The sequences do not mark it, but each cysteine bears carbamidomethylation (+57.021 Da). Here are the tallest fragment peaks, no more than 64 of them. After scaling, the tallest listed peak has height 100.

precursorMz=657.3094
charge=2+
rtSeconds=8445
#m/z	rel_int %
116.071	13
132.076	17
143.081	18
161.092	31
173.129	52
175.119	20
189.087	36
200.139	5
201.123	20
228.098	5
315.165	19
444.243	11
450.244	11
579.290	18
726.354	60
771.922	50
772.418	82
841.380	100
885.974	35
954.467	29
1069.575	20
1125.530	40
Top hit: STGNLDFEQFR - firm, 99%
Chemical formula: C57H84N16O20
Monoisotopic mass: 1312.6048 Da
Precursor mass error: -0.4 ppm
Bond coverage: 7 of 10
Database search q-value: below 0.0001
Protein match: Chemotaxis protein methyltransferase Cher2 (cheR2, Q88ER1)
Residues: 2-12
Assigned peaks: a2 161.092 | y1 175.119 | b2 189.087 | b3-H2O 228.098 | y3 450.244 | y4 579.290 | y5 726.354 | y6 841.380 | y7 954.467 | y9 1125.530

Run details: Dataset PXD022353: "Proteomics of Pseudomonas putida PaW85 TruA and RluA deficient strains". Sample from Pseudomonas putida KT2440. The sample: strain: PaW85 (KT2440 isogenic); material: whole cells; genotype: rluA deletion; medium: M9 glucose + casamino acids; time: mid-log phase. The peptides come from proteins digested with trypsin. The instrument used was LTQ Orbitrap XL.